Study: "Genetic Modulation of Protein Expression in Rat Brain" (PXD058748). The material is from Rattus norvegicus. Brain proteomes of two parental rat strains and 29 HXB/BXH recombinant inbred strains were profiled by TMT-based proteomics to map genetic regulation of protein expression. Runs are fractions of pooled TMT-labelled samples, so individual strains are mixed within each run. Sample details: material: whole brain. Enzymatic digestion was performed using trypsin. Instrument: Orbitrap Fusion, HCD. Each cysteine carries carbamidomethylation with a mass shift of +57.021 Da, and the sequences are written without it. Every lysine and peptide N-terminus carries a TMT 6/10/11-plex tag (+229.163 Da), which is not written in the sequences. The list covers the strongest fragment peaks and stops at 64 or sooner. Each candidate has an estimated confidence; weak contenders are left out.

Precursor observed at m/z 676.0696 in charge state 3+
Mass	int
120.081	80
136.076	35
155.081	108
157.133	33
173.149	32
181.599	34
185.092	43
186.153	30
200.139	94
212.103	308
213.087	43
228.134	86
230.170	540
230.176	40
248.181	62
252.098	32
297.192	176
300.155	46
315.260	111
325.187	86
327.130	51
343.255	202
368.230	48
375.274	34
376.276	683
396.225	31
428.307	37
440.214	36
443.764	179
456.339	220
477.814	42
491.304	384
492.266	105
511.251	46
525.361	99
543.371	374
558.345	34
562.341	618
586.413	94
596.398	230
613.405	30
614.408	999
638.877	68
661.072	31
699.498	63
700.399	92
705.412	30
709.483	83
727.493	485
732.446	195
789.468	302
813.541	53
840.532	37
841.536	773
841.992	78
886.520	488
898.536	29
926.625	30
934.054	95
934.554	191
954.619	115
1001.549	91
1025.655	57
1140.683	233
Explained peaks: 376.276 is y1+, 491.304 is y2+, 562.341 is y3+, 732.446 is y5+, 789.468 is y6+, 886.520 is y7+, 443.764 is y7++, 1001.549 is y8+, 343.255 is b1+, 456.339 is b2+, 543.371 is b3+, 614.408 is b4+, 727.493 is b5+, 841.536 is b6+, 954.619 is b7+, 1025.655 is b8+, 1140.683 is b9+, 525.361 is b3-H2O+, 596.398 is b4-H2O+, 709.483 is b5-H2O+, 315.260 is a1+, 586.413 is a4+, 699.498 is a5+, 813.541 is a6+, 926.625 is a7+, 155.081 is internal PG, 185.092 is internal DP-CO, 200.139 is internal IN-CO, 212.103 is internal PGG, 213.087 is internal DP, 228.134 is internal IN, 300.155 is internal LAD, 325.187 is internal PGGL, 327.130 is internal DPGG, 396.225 is internal PGGLA, 511.251 is internal PGGLAD, 230.170 is tag ion
Putative peptide: LLSAINLADPGGLADK [0.99]
Calculated monoisotopic mass: 2025.1876 Da
Error: -0.3 ppm
Explained intensity: 85%
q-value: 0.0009
Protein match: Autophagy related 2A (Atg2a, A0A8I6A310)
Position in protein: 300-315
Neutral mass: 2025.187 Da
Residues the ladder does not order: G12-L13